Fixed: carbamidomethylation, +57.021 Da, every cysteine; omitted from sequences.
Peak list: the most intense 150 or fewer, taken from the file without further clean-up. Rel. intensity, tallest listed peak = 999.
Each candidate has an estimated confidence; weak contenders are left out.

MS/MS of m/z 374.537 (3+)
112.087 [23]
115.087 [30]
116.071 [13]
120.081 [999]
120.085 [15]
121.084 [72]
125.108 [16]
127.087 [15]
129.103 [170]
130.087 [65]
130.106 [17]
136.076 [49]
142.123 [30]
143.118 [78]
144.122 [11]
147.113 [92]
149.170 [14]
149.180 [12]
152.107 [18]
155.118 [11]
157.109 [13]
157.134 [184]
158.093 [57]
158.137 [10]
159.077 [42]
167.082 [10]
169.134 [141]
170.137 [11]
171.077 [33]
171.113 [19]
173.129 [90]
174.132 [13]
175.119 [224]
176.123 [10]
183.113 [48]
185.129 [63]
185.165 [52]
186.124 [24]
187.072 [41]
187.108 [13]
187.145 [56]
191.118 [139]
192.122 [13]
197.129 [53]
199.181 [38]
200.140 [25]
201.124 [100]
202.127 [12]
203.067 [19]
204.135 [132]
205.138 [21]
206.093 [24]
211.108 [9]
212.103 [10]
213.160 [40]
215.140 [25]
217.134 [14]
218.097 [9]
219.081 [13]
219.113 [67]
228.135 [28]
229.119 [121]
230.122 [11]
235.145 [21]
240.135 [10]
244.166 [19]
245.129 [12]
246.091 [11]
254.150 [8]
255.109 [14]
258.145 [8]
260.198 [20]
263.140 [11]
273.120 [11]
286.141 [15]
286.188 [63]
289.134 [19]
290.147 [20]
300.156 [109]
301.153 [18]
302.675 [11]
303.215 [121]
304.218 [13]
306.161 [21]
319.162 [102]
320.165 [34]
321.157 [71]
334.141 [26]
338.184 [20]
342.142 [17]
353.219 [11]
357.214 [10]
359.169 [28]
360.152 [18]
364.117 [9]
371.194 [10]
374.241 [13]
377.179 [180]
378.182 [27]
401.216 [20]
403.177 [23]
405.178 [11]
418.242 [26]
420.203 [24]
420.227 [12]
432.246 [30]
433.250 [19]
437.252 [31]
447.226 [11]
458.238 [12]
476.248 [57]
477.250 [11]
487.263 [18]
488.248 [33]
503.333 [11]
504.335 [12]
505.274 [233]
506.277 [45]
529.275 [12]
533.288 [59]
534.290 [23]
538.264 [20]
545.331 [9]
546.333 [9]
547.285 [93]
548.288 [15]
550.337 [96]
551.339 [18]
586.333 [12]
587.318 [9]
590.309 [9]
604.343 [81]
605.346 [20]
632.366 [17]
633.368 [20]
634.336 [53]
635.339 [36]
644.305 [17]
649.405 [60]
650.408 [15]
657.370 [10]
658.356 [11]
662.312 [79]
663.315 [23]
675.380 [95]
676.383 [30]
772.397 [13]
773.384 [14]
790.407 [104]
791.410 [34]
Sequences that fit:
  FALDAVSDRK: confident, 99%
Mods: none; Formula: C49H80N14O16; Theoretical neutral mass: 1120.5877 Da; Bond coverage: 8 of 9; Source protein: Putative iron-sulfur cluster-binding protein (HMPREF0397_1653, D5REL8); Taxon: Fusobacterium nucleatum; Observed mass: 1120.589 Da
Explained peaks:
mz,ion
112.09,immonium R-NH3
120.08,immonium F
121.08,immonium F 13C
129.10,y1-H2O
130.09,y1-NH3
130.11,y1-H2O 13C
147.11,y1
191.12,a2
192.12,a2 13C
219.11,b2
240.14,int(AVS-H2O)
258.15,int(AVS)
286.14,int(DAV)
286.19,y2-NH3
300.16,int(ALD)
302.68,y5++
303.22,y2
304.22,y2 13C
359.17,int(SDR)
371.19,int(ALDA)
401.22,y3-NH3
418.24,y3
447.23,b4
458.24,int(VSDR)
487.26,y4-H2O
488.25,b9++
505.27,y4
506.28,y4 13C
586.33,y5-H2O
587.32,y5-NH3
604.34,y5
605.35,y5 13C
657.37,y6-H2O
658.36,y6-NH3
675.38,y6
676.38,y6 13C
772.40,y7-H2O
773.38,y7-NH3
790.41,y7
791.41,y7 13C

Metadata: Sample species: Fusobacterium nucleatum subsp. nucleatum ATCC 23726. Recorded for this sample: strain: ATCC 23726; material: cells; genome: NZ_CP028109.1. Proteins were cut into peptides with trypsin. How were the spectra acquired? On Orbitrap Fusion, using HCD.